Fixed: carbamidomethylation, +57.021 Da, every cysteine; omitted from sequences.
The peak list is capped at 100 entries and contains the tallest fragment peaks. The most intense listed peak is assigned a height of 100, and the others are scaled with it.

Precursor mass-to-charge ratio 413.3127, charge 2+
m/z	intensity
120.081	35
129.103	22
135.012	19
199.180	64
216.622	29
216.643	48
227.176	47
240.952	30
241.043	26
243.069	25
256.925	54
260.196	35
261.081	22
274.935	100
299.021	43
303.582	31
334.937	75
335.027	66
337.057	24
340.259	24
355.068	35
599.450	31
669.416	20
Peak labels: y_1-H2O (129.103), a_2 (199.180), b_2 (227.176), y_2 (260.196), b_3 (340.259), y_5 (599.450)
Candidate: LILLILK
Confidence: less likely, 35%
Not ruled out: IILLLLK, less likely, 35%; LLILIIK, less likely, 10%; anything else, less likely, 20%

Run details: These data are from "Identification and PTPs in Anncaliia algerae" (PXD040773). The specimen is from Anncaliia algerae. Conditions of this sample: material: purified polar tubes from germinated spores; extract: total extract: 2.5% SDS with 100 mM DTT. Digestion of the proteins employed trypsin. The mass spectrometer used was Q Exactive HF, with HCD as the fragmentation method.